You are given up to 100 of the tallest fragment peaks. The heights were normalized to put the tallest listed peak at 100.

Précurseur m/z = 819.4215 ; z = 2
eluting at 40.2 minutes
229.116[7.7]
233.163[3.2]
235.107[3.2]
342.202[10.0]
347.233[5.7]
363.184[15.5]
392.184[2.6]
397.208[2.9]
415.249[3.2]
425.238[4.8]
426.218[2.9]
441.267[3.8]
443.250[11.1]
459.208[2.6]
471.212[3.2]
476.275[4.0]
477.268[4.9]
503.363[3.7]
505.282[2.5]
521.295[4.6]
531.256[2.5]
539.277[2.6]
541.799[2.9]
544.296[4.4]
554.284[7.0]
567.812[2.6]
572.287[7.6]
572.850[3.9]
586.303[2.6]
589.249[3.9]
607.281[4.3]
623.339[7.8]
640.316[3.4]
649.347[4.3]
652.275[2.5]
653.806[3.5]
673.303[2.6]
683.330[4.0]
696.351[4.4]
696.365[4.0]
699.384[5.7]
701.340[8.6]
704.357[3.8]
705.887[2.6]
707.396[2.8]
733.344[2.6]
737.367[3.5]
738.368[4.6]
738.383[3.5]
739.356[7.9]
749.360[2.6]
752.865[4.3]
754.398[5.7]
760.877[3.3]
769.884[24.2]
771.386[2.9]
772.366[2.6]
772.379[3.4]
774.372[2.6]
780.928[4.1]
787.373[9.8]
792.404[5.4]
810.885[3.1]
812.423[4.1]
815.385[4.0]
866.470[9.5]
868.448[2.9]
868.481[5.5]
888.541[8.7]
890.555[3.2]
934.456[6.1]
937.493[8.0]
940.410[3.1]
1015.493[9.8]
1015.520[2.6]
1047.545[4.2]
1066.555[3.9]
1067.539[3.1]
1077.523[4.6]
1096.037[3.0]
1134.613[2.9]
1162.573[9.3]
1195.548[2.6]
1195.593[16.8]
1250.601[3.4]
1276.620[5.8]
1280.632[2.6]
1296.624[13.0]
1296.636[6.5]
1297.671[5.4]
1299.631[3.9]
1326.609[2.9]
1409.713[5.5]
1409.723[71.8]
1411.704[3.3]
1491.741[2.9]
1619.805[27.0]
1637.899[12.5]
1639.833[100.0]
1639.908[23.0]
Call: VELTEEAKDFISEK (high, 99%)
Modifications: none; Formula: C72H116N16O27; Precursor mass error: +5.4 ppm; Intensity explained: 30%; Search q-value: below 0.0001; Order not shown by the fragments: S12-E13
Ion assignments:
y3 363.184
y4 476.275
y5 623.339
y6 738.368
y7 866.470
y8 937.493
y9 1066.555
y10 1195.593
y11 1296.636
y12 1409.713
y13++ 769.884
b2 229.116
b3 342.202
b4 443.250
b5 572.287
b6 701.340
b7 772.366
b9 1015.493
b10 1162.573
b13 1491.741
y11-NH3++ 640.316
y12-H2O++ 696.351
y13-H2O++ 760.877
b4-H2O 425.238
b5-H2O 554.284
b6-H2O 683.330
b13-H2O++ 737.367
a5 544.296

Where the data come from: The sample is from Chryseobacterium nematophagum. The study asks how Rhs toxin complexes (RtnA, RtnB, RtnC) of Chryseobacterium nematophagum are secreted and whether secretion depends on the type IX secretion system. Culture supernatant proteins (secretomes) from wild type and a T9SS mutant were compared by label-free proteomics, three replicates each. Proteins were digested with trypsin. Tandem mass spectra were obtained on timsTOF HT.